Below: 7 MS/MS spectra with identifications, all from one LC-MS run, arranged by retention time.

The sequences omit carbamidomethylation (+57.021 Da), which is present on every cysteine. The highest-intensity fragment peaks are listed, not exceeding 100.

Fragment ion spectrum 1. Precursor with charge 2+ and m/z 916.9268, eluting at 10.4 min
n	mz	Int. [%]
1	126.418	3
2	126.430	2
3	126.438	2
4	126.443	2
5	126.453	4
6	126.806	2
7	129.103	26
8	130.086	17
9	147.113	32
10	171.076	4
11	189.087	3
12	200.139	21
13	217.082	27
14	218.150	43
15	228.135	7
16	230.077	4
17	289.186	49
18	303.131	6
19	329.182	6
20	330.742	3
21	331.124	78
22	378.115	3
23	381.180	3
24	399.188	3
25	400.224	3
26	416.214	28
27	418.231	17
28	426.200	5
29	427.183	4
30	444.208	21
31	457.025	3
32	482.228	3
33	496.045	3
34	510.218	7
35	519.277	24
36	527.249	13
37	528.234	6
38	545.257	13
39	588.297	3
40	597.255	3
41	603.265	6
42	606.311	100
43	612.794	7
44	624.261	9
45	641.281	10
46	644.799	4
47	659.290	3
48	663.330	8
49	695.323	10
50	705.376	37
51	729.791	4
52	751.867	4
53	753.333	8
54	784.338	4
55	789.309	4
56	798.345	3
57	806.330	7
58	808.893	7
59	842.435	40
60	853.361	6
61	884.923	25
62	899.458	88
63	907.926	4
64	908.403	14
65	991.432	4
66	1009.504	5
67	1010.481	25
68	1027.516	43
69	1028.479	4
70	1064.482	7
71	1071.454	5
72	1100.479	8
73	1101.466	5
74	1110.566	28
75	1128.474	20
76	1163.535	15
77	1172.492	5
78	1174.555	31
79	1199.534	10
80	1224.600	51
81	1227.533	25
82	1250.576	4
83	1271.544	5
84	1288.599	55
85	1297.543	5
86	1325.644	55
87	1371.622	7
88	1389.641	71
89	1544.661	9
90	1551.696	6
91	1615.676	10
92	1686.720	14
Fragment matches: {"129.103": "y1-H2O", "130.086": "y1-NH3", "147.113": "y1", "189.087": "a2", "200.139": "y2-H2O", "217.082": "b2", "218.150": "y2", "228.135": "int. NL", "230.077": "int. DN", "289.186": "y3", "303.131": "a3", "329.182": "int. NLT", "331.124": "b3", "400.224": "y4-H2O", "416.214": "a4", "418.231": "y4", "426.200": "b4-H2O", "427.183": "b4-NH3", "444.208": "b4", "519.277": "y5", "527.249": "b5-H2O", "528.234": "b5-NH3", "545.257": "b5", "588.297": "y6-H2O", "606.311": "y6", "641.281": "b6-H2O", "644.799": "y12^2", "663.330": "y13-CH4SO^2", "695.323": "y13^2", "705.376": "y7", "751.867": "y14^2", "789.309": "b7-NH3", "806.330": "b7", "808.893": "y15^2", "842.435": "y8", "884.923": "precursor-CH4SO^2", "899.458": "y9", "907.926": "precursor-H2O^2", "908.403": "precursor-NH3^2", "1009.504": "y10-H2O", "1010.481": "y10-NH3", "1027.516": "y10", "1100.479": "a10", "1128.474": "b10", "1163.535": "b11-CH4SO", "1174.555": "y11", "1224.600": "y12-CH4SO", "1227.533": "b11", "1250.576": "b12-CH4SO", "1288.599": "y12", "1297.543": "b12-NH3", "1325.644": "y13-CH4SO", "1371.622": "y13-H2O", "1389.641": "y13", "1544.661": "b14", "1551.696": "b15-CH4SO", "1686.720": "b16"}
Likeliest peptide: TDNLTNM(ox)QGHVSTEAAK (high, 99%)
Precursor error: +1.1 ppm
Matched intensity: 87%

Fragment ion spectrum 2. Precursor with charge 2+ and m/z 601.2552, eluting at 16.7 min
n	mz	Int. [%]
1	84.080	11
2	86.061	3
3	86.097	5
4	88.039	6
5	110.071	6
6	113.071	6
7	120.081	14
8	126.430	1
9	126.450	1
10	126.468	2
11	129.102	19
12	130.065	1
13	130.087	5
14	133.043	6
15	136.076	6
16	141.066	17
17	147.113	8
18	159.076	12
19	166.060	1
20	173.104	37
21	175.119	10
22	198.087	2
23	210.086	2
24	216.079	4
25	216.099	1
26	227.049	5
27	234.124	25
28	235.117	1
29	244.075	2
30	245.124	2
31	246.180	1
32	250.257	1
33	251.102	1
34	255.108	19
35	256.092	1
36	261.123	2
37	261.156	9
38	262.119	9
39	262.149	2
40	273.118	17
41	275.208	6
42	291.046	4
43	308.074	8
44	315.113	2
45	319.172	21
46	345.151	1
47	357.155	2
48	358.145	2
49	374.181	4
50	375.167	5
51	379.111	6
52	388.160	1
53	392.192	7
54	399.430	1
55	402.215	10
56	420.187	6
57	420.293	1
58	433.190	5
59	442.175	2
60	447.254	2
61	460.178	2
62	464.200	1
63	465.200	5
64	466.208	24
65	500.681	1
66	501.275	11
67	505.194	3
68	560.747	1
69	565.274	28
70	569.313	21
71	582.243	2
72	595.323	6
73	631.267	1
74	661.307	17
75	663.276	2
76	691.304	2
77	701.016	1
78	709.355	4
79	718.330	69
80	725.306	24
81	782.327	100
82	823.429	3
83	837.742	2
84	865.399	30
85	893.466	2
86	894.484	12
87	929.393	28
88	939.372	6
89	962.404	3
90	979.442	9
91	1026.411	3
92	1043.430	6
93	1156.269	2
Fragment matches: {"120.081": "imm(F)", "133.043": "imm(C(cam))", "141.066": "b2-H2O", "159.076": "b2", "175.119": "y1", "198.087": "int. TN-H2O", "216.099": "int. TN", "234.124": "int. NF-CO", "245.124": "a3", "255.108": "b3-H2O", "256.092": "b3-NH3", "262.119": "int. NF", "262.149": "y2", "273.118": "b3", "319.172": "y3", "392.192": "a4", "420.187": "b4", "460.178": "b5-NH3", "465.200": "y8^2", "466.208": "y4", "501.275": "y5-CH4SO", "565.274": "y5", "661.307": "y6-CH4SO", "718.330": "y7-CH4SO", "725.306": "y6", "782.327": "y7", "865.399": "y8-CH4SO", "929.393": "y8", "979.442": "y9-CH4SO", "1026.411": "y9-NH3", "1043.430": "y9"}
Likeliest peptide: GTNFGCVM(ox)GSR (fairly high, 90%)
Precursor error: -4.8 ppm
Matched intensity: 65%
Probably mixed in: CM(ox)AIDFGDKK [z=2] - y1 147.113, y2 275.208, b2 308.074, b3 379.111, y4 447.254, y6 709.355, y8 893.466

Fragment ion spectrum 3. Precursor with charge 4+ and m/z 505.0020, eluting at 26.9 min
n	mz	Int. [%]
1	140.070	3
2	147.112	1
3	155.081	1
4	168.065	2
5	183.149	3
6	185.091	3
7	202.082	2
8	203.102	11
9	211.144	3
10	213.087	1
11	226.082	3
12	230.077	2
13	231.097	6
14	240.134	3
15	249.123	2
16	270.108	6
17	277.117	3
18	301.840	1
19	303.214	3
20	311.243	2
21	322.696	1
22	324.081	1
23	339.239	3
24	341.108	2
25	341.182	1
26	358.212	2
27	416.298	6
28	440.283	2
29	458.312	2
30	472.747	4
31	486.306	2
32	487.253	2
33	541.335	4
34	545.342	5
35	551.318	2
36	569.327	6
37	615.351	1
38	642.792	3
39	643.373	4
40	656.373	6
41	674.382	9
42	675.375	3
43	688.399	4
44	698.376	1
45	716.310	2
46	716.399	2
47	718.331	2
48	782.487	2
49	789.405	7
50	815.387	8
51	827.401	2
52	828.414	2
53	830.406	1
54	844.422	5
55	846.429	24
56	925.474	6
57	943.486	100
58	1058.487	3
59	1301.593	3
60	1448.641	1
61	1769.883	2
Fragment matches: {"147.112": "y1", "155.081": "int. PG", "183.149": "int. PL-CO", "202.082": "int. ND-CO", "203.102": "a2", "211.144": "int. PL", "213.087": "b2-H2O", "230.077": "int. ND", "231.097": "b2", "249.123": "int. FE-CO", "270.108": "int. DPG", "277.117": "int. FE", "303.214": "y2", "339.239": "int. KPL", "341.182": "b3-H2O", "358.212": "int. PLF", "416.298": "y3", "486.306": "int. KPLF", "487.253": "int. PLFE", "541.335": "a5", "545.342": "y4", "551.318": "b5-H2O", "569.327": "b5", "642.792": "y11-NH3^2", "656.373": "y5-H2O", "674.382": "y5", "688.399": "a6", "698.376": "b6-H2O", "716.399": "b6", "789.405": "y6", "828.414": "b7-NH3", "846.429": "y7", "925.474": "y8-H2O", "943.486": "y8", "1301.593": "y11", "1769.883": "y15-NH3"}
Likeliest peptide: TEKPLFENDPGDEEIRK (high, 99%)
Precursor error: -0.5 ppm
Matched intensity: 79%

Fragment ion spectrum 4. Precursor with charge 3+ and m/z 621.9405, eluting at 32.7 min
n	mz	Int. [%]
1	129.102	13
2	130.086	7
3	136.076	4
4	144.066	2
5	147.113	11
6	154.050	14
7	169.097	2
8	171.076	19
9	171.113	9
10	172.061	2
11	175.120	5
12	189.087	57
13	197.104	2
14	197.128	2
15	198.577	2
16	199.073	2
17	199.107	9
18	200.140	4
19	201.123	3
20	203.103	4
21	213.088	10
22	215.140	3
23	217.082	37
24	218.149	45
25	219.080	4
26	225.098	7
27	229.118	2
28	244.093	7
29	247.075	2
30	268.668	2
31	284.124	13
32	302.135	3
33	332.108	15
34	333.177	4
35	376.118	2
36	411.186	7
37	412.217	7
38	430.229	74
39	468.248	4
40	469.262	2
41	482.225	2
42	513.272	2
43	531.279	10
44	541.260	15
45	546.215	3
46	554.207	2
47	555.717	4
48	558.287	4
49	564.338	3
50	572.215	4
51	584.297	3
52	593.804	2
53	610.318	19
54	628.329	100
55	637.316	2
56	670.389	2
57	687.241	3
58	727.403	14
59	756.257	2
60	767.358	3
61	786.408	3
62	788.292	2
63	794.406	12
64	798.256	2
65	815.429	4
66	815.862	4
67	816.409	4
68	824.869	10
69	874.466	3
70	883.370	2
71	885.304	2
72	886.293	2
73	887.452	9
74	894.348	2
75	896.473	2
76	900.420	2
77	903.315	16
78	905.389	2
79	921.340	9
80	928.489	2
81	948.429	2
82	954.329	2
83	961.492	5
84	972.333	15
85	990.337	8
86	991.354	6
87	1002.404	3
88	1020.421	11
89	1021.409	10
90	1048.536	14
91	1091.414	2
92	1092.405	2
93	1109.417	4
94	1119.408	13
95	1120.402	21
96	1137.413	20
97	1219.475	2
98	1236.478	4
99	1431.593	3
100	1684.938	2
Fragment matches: {"129.102": "y1-H2O", "130.086": "y1-NH3", "147.113": "y1", "171.113": "int. PT-CO", "189.087": "a2", "197.104": "int. SH-CO", "197.128": "int. VP", "199.073": "b2-H2O", "199.107": "int. PT", "200.140": "y2-H2O", "201.123": "y2-NH3", "213.088": "int. PD", "217.082": "b2", "218.149": "y2", "219.080": "int. DM-CO", "225.098": "int. SH", "247.075": "int. DM", "284.124": "int. PDA", "332.108": "b3", "333.177": "y3", "376.118": "int. EDM", "411.186": "int. PTPD", "412.217": "y4-H2O", "430.229": "y4", "482.225": "int. PTPDA", "513.272": "y5-H2O", "531.279": "y5", "584.297": "y11-H2O^2", "610.318": "y6-H2O", "628.329": "y6", "727.403": "y7", "815.862": "y15-NH3^2", "874.466": "y8", "885.304": "b8-H2O", "903.315": "b8", "961.492": "y9", "972.333": "b9-H2O", "990.337": "b9", "1048.536": "y10", "1109.417": "a10", "1119.408": "b10-H2O", "1137.413": "b10", "1236.478": "b11"}
Likeliest peptide: SEDMESHSSFVPTPDAK (high, 99%)
Precursor error: +0.2 ppm
Matched intensity: 70%

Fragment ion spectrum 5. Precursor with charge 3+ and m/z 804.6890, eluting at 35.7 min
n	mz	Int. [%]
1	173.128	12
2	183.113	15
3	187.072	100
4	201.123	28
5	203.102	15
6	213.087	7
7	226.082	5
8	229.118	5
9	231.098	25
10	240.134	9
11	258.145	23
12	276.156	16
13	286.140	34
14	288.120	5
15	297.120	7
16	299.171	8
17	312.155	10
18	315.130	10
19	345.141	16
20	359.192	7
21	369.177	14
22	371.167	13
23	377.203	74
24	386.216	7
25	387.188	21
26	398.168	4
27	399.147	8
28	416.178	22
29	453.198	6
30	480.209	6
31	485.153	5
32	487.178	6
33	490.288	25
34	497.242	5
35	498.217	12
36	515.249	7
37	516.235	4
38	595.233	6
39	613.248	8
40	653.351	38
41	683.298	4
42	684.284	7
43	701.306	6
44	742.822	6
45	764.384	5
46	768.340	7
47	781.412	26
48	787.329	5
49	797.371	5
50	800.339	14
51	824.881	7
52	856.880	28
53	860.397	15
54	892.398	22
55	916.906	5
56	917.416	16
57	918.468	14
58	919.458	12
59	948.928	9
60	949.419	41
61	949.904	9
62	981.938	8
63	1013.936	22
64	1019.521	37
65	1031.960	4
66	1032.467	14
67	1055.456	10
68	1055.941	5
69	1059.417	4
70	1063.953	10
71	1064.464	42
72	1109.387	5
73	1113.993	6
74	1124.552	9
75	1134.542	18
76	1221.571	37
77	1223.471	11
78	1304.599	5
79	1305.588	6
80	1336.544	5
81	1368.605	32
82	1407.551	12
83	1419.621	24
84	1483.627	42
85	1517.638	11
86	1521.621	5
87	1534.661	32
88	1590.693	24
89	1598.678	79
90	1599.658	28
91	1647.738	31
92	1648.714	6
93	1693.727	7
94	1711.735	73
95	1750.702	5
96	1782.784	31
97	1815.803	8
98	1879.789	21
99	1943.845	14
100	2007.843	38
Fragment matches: {"173.128": "int. VT-CO", "183.113": "int. VT-H2O", "187.072": "b2", "201.123": "int. VT", "203.102": "int. TE-CO", "213.087": "int. TE-H2O", "229.118": "int. EV", "231.098": "int. TE", "258.145": "a3", "276.156": "y2", "286.140": "b3", "297.120": "int. ENA-H2O", "299.171": "int. NAL", "315.130": "int. ENA", "345.141": "int. TEN", "359.192": "y3-H2O", "369.177": "b4-H2O", "377.203": "y3", "387.188": "b4", "416.178": "int. TENA", "490.288": "y4", "498.217": "b5-H2O", "516.235": "b5", "613.248": "b6-NH3", "653.351": "y5", "683.298": "b7-H2O", "684.284": "b7-NH3", "701.306": "b7", "764.384": "y6-NH3", "781.412": "y6", "797.371": "b8-NH3", "918.468": "y7", "948.928": "y16^2", "1019.521": "y8", "1031.960": "y18-CH4SO^2", "1055.456": "y18-NH3^2", "1063.953": "y18^2", "1134.542": "y9", "1221.571": "y10", "1368.605": "y11", "1483.627": "y12", "1534.661": "y13-CH4SO", "1598.678": "y13", "1693.727": "y14-H2O", "1711.735": "y14", "1782.784": "y15", "1879.789": "y16-NH3", "2007.843": "y17-H2O"}
Likeliest peptide: GEVTENALDDM(ox)SDTHQYITEK (high, 99%)
Precursor error: +0.7 ppm
Matched intensity: 65%

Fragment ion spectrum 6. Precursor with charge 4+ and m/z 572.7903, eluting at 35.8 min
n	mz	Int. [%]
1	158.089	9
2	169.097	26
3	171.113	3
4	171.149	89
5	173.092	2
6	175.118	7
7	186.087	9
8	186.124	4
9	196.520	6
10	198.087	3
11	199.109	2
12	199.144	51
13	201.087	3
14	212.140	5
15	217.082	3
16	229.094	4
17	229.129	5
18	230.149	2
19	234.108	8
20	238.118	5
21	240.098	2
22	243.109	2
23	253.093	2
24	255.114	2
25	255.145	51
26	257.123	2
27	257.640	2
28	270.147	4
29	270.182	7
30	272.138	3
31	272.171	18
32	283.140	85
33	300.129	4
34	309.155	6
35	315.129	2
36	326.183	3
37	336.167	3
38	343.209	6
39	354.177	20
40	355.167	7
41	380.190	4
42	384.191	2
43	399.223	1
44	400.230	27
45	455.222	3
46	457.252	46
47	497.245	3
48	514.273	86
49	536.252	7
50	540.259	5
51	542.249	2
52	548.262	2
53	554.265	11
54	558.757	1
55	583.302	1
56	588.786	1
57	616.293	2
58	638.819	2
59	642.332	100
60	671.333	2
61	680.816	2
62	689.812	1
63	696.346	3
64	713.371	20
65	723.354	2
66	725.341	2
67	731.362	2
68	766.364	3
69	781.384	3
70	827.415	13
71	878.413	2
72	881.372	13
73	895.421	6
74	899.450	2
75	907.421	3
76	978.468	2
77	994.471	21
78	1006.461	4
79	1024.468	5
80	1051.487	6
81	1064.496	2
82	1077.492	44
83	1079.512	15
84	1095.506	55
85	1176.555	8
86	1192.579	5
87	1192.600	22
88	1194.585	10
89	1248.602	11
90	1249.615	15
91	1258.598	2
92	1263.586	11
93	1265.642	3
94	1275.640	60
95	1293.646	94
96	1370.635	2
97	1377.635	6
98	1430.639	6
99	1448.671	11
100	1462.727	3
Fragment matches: {"158.089": "y1-NH3", "169.097": "int. PA", "171.113": "int. VA", "171.149": "a2", "173.092": "int. AE-CO", "175.118": "y1", "186.087": "int. AN", "199.109": "int. TP", "199.144": "b2", "201.087": "int. AE", "229.094": "int. NN", "229.129": "y5^2", "243.109": "int. AGGG", "253.093": "int. HD", "255.145": "y2-NH3", "257.123": "int. ANA", "257.640": "y6^2", "270.147": "int. TPA", "270.182": "b3", "272.171": "y2", "283.140": "int. PAN", "315.129": "int. AEN", "326.183": "y3-NH3", "343.209": "y3", "354.177": "int. PANA", "384.191": "int. TPAN", "399.223": "b4", "400.230": "y4", "457.252": "y5", "497.245": "y6-NH3", "514.273": "y6", "540.259": "b10^2", "554.265": "y7-NH3", "638.819": "b12-NH3^2", "642.332": "y8", "696.346": "y9-NH3", "713.371": "y9", "731.362": "b14^2", "766.364": "y17-NH3^2", "978.468": "y12-NH3", "1079.512": "b10", "1192.600": "b11", "1265.642": "a12", "1275.640": "b12-H2O", "1293.646": "b12"}
Likeliest peptide: VVAENNLSHDLTPANAAGGGGAPR (high, 99%)
Precursor error: +0.7 ppm
Matched intensity: 71%

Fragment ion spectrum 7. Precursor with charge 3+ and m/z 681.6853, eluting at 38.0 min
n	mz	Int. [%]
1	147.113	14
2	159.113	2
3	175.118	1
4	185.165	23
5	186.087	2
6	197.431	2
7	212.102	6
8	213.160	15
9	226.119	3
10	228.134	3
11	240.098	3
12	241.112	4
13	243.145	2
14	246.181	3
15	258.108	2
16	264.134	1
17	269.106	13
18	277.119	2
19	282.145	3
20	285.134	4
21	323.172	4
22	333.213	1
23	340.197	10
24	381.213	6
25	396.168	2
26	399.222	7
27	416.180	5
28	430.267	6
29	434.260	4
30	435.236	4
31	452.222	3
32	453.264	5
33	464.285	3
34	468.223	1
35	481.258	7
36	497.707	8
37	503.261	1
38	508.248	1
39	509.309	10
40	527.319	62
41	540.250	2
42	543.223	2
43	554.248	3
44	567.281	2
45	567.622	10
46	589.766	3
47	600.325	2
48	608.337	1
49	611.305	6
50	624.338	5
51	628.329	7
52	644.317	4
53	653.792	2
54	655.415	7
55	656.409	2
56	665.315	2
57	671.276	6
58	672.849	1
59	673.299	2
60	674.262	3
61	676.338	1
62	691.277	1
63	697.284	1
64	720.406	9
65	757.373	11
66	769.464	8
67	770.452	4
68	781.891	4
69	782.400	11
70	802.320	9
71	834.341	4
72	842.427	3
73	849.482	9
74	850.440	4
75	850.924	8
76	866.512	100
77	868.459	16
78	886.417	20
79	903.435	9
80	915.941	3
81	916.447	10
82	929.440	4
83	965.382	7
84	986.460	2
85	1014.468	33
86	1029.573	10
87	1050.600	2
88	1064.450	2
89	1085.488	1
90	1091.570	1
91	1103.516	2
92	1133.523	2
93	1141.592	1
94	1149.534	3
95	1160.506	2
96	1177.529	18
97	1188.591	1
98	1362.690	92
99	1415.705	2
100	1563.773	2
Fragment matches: {"147.113": "y1", "185.165": "a2", "212.102": "int. PN", "213.160": "b2", "240.098": "int. EQ-H2O", "241.112": "int. MH-CO", "243.145": "int. NK", "246.181": "y2", "258.108": "int. EQ", "264.134": "int. PPS-H2O", "269.106": "int. MH", "277.119": "int. FE", "282.145": "int. PPS", "285.134": "int. HF", "333.213": "y3", "340.197": "int. PNK", "381.213": "int. PPSV", "430.267": "y4", "453.264": "a4", "481.258": "b4", "503.261": "int. YPNK", "509.309": "y5-H2O", "527.319": "y5", "543.223": "int. HFEE", "628.329": "b5", "655.415": "y6", "757.373": "b6", "769.464": "y7", "781.891": "y13^2", "849.482": "y8-NH3", "850.440": "y14^2", "866.512": "y8", "886.417": "b7", "915.941": "y15^2", "1014.468": "b8", "1029.573": "y9", "1149.534": "a9", "1160.506": "b9-NH3", "1177.529": "b9", "1415.705": "y12"}
Likeliest peptide: LVMHFEEQYPNKPPSVK (high, 99%)
Precursor error: +2.2 ppm
Matched intensity: 58%

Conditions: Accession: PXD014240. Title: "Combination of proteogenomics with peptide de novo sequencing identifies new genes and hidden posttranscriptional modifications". The sample derives from Sordaria macrospora. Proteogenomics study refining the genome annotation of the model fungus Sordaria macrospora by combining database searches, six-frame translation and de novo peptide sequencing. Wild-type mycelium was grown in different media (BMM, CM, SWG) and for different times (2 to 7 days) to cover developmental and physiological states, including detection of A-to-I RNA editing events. Recorded for this sample: strain: R19027 (wild type); genotype: wild type; genome: PRJNA391581; material: mycelium; time: 7 days; medium: BMM liquid medium; method: trypsin digestion, pH 8. The protease here was trypsin.